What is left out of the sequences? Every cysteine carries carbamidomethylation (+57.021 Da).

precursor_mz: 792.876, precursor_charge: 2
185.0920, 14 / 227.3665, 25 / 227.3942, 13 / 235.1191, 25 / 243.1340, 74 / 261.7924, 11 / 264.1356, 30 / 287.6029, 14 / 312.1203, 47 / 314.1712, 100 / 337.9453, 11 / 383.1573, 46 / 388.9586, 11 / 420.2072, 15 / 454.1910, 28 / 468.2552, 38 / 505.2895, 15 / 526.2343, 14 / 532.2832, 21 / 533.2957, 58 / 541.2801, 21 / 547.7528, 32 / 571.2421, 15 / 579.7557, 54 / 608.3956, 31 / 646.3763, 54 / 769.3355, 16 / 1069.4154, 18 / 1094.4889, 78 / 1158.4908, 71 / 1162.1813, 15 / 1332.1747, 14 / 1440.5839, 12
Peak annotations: y4 (541.2801), y10 (1158.4908), y10²⁺ (579.7557), b2 +LE (243.1340), b3 +A (314.1712), y10-CH4SO²⁺ (547.7528), y10-NH3²⁺ (571.2421)
Proposed sequence: LEAIPNSGM(ox)DHTQR 0.90
Chemical formula: C64H105N21O24S; Cleavages seen: 4 of 13; From protein: Choline transporter-like protein 1 (SLC44A1, Q8WWI5); Protein positions: 76-89; Organism: Homo sapiens; Precursor neutral mass: 1583.737 Da; Residues whose order the peaks leave open: L1-E2, P5-D10, H11-R14

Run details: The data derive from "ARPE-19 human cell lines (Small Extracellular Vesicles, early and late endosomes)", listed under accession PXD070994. Source species: Homo sapiens. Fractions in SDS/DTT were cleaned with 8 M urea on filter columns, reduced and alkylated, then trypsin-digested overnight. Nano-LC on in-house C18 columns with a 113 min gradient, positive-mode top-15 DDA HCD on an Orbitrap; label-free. Sample conditions: strain: ARPE-19; material: late endosomes; genotype: wild type. Proteolytic enzyme: trypsin. MS used: Q Exactive HF.